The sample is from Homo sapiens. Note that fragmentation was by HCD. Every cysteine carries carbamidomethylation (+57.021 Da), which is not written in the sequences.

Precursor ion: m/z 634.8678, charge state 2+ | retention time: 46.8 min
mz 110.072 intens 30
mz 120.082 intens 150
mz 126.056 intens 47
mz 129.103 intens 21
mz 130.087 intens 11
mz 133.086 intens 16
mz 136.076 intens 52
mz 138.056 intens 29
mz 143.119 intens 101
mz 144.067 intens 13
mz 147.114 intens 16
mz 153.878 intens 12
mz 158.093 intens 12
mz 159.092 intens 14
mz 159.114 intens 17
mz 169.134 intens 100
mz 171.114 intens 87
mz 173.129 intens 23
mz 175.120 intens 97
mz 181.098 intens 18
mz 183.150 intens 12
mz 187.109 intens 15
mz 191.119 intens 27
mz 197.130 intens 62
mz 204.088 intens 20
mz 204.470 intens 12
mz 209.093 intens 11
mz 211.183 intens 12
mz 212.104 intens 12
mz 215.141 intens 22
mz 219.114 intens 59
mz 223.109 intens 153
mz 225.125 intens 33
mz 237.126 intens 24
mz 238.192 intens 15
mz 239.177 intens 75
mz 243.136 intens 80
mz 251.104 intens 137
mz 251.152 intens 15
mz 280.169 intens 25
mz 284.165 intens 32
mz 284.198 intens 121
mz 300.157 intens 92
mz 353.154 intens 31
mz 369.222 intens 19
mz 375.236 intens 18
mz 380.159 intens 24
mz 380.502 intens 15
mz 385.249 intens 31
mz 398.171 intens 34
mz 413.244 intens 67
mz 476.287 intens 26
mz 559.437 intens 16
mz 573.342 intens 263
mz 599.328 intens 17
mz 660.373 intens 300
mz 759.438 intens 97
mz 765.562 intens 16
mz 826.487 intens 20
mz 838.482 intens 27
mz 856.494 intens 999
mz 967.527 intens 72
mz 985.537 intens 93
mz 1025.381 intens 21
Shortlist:
1) LGIEPVSPTSLR, 0.99
Theoretical neutral mass: 1267.7136 Da; Share of listed intensity explained: 69%; Bonds covered: 9 of 11; Protein's organism: Homo sapiens; Stretches of unproven order: L1-G2, S10-L11
Ion assignments:
mz,ion
175.120,y1+
375.236,y3+
476.287,y4+
573.342,y5+
660.373,y6+
759.438,y7+
856.494,y8+
985.537,y9+
171.114,b2+
284.198,b3+
413.244,b4+
158.093,y1-NH3+
838.482,y8-H2O+
967.527,y9-H2O+
143.119,a2+
385.249,a4+
159.114,internal VS-CO
169.134,internal PV-CO
187.109,internal VS
197.130,internal PV
215.141,internal IE-CO
225.125,internal IE-H2O
243.136,internal IE
284.165,internal PVS
300.157,internal GIE